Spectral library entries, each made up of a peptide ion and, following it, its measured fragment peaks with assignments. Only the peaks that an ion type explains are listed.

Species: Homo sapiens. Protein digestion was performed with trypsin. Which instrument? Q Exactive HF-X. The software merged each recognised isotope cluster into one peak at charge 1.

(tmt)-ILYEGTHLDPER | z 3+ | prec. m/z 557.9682
102.055	9	imm. E
110.072	88	imm. H
112.087	4	imm. R-NH3
136.076	18	imm. Y
158.093	5	y1-NH3
175.119	51	y1
199.108	2	internal-PE-CO
223.156	6	internal-HL-CO
227.103	4	internal-PE
230.171	60	intact tag
239.115	3	internal-TH
251.151	3	internal-HL
287.136	2	y2-NH3
315.260	10	a1
343.255	24	b1
366.178	4	internal-HLD
383.204	2	y3-H2O
383.697	4	y6^2
384.190	8	y3-NH3
401.215	100	y3
456.339	30	b2
516.243	9	y4
619.403	19	b3
629.327	13	y5
720.450	3	a4
748.446	15	b4
805.468	6	b5
878.525	4	a6
888.509	3	b6-H2O
906.516	14	b6
1043.576	2	b7
1271.685	4	b9
Certainty: 99%

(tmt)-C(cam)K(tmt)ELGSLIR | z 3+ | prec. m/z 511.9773
112.087	7	imm. R-NH3
158.093	12	y1-NH3
175.119	68	y1
230.171	100	intact tag
271.176	7	y2-NH3
362.207	4	a1
390.201	4	b1
545.342	5	y5
658.426	8	y6
848.508	7	a3
876.504	14	b3
989.588	5	b4
1046.609	20	b5
1105.647	26	a6
1115.631	8	b6-H2O
1133.642	41	b6
1218.732	14	a7
1246.727	11	b7
1533.923	73	precursor
Certainty: 99%

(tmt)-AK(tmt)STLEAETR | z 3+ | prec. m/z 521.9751
102.055	8	imm. E
112.087	7	imm. R-NH3
158.093	16	y1-NH3
175.119	47	y1
230.171	100	intact tag
259.141	13	y2-NH3
273.213	7	a1
276.168	82	y2
301.208	10	b1
423.777	9	b4^2
476.247	16	y4
480.319	8	b5^2
605.290	5	y5
630.472	6	a2
658.467	4	b2
717.503	5	a3
745.499	6	b3
Certainty: 99%

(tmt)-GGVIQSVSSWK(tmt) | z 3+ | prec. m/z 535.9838
101.071	17	imm. Q
159.092	17	imm. W
159.113	7	internal-SV-CO
187.108	4	internal-SV
230.171	56	intact tag
242.150	2	internal-IQ
287.192	2	b1
344.214	13	b2
376.277	63	y1
415.288	25	a3
443.283	100	b3
528.371	10	a4
545.330	9	y2-NH3
556.367	75	b4
562.357	29	y2
649.389	20	y3
656.431	4	a5
684.426	29	b5
718.409	3	y4-H2O
736.421	19	y4
743.464	3	a6
753.448	38	b6-H2O
771.458	17	b6
922.521	2	y6
Certainty: 99%